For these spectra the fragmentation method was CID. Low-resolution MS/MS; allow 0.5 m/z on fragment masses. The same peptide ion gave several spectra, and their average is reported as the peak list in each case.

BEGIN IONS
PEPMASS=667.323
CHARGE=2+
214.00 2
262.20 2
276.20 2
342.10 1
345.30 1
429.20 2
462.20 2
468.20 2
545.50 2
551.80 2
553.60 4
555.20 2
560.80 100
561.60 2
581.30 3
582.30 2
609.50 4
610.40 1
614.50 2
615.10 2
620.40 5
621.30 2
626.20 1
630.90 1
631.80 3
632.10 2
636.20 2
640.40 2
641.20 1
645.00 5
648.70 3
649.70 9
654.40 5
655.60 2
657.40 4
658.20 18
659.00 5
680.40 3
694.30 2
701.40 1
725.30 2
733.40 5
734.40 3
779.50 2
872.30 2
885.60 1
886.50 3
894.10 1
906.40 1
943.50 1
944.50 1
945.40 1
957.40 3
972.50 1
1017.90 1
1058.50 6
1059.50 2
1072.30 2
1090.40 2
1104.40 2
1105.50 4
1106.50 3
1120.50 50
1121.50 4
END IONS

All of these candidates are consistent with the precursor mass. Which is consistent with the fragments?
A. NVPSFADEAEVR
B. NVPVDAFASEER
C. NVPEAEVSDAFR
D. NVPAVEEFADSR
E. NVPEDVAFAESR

Pick E, NVPEDVAFAESR. b and y ion matches: 5 for A, 4 for B, 7 for C, 8 for D and 15 for E.

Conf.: very strong
Ions assigned: 214.00 [b2], 560.80 [y10++], 609.50 [y5], 610.40 [y5 13C], 654.40 [b6], 655.60 [b6 13C], 658.20 [parent-H2O++], 680.40 [y6], 725.30 [b7], 1120.50 [y10], 1121.50 [y10 13C]